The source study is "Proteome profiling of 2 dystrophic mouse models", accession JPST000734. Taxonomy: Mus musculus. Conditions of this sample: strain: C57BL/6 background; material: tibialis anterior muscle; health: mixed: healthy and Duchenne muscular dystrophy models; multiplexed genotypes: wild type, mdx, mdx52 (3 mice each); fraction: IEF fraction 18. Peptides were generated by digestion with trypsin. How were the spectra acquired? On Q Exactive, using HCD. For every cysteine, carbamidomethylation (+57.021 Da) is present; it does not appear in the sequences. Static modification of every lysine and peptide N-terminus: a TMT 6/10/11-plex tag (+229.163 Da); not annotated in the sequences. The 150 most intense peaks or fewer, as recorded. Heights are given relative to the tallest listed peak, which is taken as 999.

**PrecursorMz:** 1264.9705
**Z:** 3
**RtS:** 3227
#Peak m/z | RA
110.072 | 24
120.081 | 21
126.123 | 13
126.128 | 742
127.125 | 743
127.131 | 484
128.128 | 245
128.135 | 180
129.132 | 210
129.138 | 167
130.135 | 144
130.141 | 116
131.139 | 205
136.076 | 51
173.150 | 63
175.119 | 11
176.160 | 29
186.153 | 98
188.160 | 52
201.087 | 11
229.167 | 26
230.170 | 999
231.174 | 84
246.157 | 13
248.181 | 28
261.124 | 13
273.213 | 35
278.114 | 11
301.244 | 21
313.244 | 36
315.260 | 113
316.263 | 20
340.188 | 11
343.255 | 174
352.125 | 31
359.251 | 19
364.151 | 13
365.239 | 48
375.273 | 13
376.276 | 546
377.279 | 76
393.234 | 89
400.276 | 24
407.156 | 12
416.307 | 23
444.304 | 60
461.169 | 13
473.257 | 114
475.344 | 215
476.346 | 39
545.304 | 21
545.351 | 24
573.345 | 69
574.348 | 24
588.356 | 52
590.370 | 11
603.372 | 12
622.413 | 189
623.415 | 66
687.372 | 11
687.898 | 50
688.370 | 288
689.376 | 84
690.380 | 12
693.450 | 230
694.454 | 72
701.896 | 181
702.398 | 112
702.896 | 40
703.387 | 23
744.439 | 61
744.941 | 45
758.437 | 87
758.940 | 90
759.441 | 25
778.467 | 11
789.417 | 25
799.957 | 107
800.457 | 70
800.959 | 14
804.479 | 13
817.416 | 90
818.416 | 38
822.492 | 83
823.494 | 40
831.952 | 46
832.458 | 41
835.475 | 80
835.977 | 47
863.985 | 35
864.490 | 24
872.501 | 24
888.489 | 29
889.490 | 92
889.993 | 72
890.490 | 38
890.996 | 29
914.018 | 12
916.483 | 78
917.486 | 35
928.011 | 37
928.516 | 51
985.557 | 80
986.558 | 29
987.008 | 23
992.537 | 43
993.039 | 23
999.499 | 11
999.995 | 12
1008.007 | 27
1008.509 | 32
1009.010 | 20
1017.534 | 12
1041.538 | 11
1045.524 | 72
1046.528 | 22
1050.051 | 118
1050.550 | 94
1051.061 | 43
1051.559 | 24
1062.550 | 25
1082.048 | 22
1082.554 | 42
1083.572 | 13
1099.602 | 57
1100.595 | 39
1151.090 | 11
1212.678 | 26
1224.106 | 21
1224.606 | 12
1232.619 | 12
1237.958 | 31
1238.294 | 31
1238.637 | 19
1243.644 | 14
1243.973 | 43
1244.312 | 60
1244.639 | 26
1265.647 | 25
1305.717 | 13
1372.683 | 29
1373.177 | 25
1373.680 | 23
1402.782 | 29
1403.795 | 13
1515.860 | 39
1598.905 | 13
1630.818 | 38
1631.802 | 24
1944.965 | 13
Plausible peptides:
  LTEDEVEKLM[+15.9949]AGQEDSNGCINYEAFVK - 99%
Mods: oxidation on M10
Molecular formula: C155[13C]12H265N36[15N]3O56S2
Monoisotopic mass: 3791.8842 Da
Precursor error: +1.4 ppm
Intensity explained: 76%
Backbone bonds with an ion: 19 of 26
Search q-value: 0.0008
From protein: Myosin light chain 3 (Myl3, P09542)
Location: 173-199
Organism: Mus musculus
Neutral mass: 3791.890 Da
Order not shown by the fragments: A11-D15, S16-C19
Fragment matches: 376.276 y1; 475.344 y2; 622.413 y3; 693.450 y4; 822.492 y5; 985.557 y6; 1099.602 y7; 1212.678 y8; 1630.818 y12; 343.255 b1; 444.304 b2; 573.345 b3; 688.370 b4; 817.416 b5; 916.483 b6; 1045.524 b7; 1402.782 b8; 701.896 b8^2; 1515.860 b9; 758.437 b9^2; 831.952 b10^2; 1082.048 b15^2; 359.251 y1-17; 804.479 y5-18; 1598.905 b10-64; 315.260 a1; 416.307 a2; 545.351 a3; 789.417 a5; 888.489 a6; 1017.534 a7; 1243.644 prec-64^3; 201.087 int. EA; 278.114 int. NY; 364.151 int. YEA; 407.156 int. NYE; 120.081 immonium F; 136.076 immonium Y; 230.170 whole tag; 126.123 reporter ion; 126.128 reporter ion; 127.125 reporter ion; 127.131 reporter ion; 128.128 reporter ion; 128.135 reporter ion; 129.132 reporter ion; 129.138 reporter ion; 130.135 reporter ion; 130.141 reporter ion; 131.139 reporter ion; 231.174 whole tag M+1; 316.263 a1 M+1; 377.279 y1 M+1; 476.346 y2 M+1; 574.348 b3 M+1; 623.415 y3 M+1; 689.376 b4 M+1; 690.380 b4 M+2; 694.454 y4 M+1; 702.398 b8^2 M+1; 702.896 b8^2 M+2; 758.940 b9^2 M+1; 759.441 b9^2 M+2; 818.416 b5 M+1; 823.494 y5 M+1; 832.458 b10^2 M+1; 917.486 b6 M+1; 986.558 y6 M+1; 1046.528 b7 M+1; 1082.554 b15^2 M+1; 1100.595 y7 M+1; 1243.973 prec-64^3 M+1; 1244.312 prec-64^3 M+2; 1244.639 prec-64^3 M+3; 1403.795 b8 M+1